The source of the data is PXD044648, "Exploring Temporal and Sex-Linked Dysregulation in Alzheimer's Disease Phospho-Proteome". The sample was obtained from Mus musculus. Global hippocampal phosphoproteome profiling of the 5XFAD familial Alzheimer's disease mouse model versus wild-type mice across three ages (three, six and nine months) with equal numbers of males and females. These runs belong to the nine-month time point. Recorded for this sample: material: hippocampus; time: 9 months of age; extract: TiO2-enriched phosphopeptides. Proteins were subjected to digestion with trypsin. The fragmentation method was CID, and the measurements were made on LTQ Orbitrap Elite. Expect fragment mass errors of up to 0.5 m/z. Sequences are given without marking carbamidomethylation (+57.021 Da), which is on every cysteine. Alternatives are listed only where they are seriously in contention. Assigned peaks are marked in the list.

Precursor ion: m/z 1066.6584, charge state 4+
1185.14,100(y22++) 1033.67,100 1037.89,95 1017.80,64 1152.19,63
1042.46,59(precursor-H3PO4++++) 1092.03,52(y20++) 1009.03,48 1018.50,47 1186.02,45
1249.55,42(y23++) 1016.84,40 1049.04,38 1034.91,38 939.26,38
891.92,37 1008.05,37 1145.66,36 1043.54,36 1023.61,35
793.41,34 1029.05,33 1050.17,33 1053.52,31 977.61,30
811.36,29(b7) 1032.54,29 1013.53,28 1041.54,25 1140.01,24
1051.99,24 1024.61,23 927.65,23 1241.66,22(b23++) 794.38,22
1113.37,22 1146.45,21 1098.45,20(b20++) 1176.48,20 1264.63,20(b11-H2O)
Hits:
  FTGYQTIQQQSSS(+79.97)ETEGEGGNTADAS(+79.97)S(+79.97)EEEGDRVEDGK (confidence 15%)
  FTGYQTIQQQSS(+79.97)SETEGEGGNTADAS(+79.97)S(+79.97)EEEGDRVEDGK (confidence 15%)
  FTGYQTIQQQS(+79.97)SSETEGEGGNTADAS(+79.97)S(+79.97)EEEGDRVEDGK (confidence 10%)
Same sequence; the site is what is uncertain.